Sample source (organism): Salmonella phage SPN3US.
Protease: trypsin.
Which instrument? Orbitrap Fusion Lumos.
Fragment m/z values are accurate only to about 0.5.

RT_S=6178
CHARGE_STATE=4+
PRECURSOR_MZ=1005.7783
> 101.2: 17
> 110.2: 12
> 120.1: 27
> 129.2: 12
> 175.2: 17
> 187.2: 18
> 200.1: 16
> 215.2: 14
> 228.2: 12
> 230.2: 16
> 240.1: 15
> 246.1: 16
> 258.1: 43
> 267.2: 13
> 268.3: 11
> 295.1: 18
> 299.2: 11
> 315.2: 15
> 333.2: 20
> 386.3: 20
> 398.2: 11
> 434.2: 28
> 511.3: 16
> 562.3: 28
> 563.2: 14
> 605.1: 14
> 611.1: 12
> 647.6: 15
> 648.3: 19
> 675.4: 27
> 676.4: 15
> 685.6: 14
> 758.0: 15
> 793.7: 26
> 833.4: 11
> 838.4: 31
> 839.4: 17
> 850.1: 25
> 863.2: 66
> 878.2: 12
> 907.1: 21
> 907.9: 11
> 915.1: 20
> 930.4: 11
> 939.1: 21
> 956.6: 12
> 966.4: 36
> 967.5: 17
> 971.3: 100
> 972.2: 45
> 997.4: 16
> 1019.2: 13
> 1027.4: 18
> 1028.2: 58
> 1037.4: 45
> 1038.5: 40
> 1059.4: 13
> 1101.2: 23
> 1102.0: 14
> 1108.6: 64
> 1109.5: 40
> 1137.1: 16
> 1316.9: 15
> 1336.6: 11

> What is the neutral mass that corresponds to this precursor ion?
It comes to 4019.084 Da, via (m/z − 1.00728) × 4.

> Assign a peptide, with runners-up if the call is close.
LM(ox)HIHENRPGVLTALNQIFAEQGVNIAAQYLQTSAR, probability 99%

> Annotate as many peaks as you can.
971.3: b17++
863.2: b23+++
1108.6: y10
1037.4: y9
1109.5: y10 M+1
966.4: y8
838.4: y7
434.2: y4
562.3: y5
120.1: imm. F
675.4: y6
793.7: b14++
850.1: b15++
1101.2: b19++
907.1: b16++
333.2: y3
648.3: b5
839.4: y7 M+1
967.5: y8 M+1
175.2: y1
246.1: y2
511.3: b4
676.4: y6 M+1
315.2: y3-H2O
758.0: b13++ or b20+++
685.6: b18+++
563.2: y5 M+1
228.2: y2-H2O
398.2: b3

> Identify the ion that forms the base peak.
The peak at m/z 971.3 is assigned to b17++, which represents the first 17 residues (LMHIHENRPGVLTALNQ), charge 2+.

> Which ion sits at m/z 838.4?
m/z 838.4: y7, the last 7 residues (YLQTSAR), charge 1+.

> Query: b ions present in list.
b3, b4, b5, b14, b15, b16, b17, b18, b19 and b23.

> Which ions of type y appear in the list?
y1, y2, y3, y4, y5, y6, y7, y8, y9 and y10.